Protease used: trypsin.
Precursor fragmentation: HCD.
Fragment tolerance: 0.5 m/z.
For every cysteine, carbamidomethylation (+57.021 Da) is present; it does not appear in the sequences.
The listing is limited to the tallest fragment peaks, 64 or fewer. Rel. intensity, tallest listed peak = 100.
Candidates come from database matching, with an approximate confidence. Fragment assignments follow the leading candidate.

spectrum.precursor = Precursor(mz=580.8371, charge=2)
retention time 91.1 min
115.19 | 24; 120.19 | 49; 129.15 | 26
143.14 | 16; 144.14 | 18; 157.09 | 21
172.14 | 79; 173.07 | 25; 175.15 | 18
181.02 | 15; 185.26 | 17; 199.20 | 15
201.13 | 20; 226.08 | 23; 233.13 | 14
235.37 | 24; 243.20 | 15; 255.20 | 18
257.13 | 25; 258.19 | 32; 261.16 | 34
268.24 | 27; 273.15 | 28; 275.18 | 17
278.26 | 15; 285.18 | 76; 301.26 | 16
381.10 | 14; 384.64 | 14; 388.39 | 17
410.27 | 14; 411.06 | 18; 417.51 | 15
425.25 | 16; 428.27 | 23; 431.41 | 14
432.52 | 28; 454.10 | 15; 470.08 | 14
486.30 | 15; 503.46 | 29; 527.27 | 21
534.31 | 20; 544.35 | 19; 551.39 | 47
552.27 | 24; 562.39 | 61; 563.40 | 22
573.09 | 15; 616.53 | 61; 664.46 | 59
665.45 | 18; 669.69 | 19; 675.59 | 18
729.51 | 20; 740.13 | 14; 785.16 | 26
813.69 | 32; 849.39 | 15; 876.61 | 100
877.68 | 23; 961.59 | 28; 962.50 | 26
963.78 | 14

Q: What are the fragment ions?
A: 275.18 (y2) | 388.39 (y3) | 503.46 (y4) | 616.53 (y5) | 729.51 (y6) | 876.61 (y7) | 172.14 (b2) | 285.18 (b3) | 432.52 (b4) | 129.15 (y1-H2O) | 268.24 (b3-NH3) | 144.14 (a2) | 257.13 (a3 or y2-H2O) | 120.19 (immonium F) | 877.68 (y7 isotope)

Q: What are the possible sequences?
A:
#1 NGIFIIDLQK, probability 99%

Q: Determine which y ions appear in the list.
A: y2, y3, y4, y5, y6 and y7.

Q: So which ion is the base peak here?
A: The annotation at m/z 876.61 is y7, which stands for the last 7 residues (FIIDLQK), charge 1+.